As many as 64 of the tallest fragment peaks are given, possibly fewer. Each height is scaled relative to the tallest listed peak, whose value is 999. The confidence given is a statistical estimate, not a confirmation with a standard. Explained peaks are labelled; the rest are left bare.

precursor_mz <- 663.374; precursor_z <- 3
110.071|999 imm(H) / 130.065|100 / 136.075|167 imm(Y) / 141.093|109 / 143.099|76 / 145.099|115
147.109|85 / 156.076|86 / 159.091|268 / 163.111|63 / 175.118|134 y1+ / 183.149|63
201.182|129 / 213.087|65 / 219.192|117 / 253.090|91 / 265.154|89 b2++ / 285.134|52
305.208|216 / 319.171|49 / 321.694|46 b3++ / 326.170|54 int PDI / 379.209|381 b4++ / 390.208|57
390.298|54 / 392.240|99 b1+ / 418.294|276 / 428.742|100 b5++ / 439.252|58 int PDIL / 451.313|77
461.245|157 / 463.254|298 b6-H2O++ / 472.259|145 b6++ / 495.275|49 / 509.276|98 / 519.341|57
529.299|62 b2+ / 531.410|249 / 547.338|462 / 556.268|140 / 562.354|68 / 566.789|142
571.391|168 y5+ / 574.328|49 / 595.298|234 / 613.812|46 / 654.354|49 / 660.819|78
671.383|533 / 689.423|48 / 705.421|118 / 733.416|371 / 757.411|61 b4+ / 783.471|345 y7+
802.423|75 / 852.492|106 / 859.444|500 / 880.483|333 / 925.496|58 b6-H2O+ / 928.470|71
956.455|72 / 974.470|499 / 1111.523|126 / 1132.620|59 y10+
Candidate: [iTRAQ8plex]-SHLDVSYVPDILIGR (prob. 0.99)
Modifications: an iTRAQ 8-plex tag on the N-terminus | Cleavages seen: 9 of 14 | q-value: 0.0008 | Measured neutral mass: 1987.100 Da | Residues the ladder does not order: Y7-V8, P9-D10, I11-G14

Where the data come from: The sample was prepared from Penaeus vannamei. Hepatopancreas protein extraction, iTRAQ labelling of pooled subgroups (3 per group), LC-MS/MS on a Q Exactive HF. Experimental condition: material: hepatopancreas; treatment: white spot syndrome virus infection; time: 12 h post infection. Digested with trypsin. What were the spectra measured on? Q Exactive HF.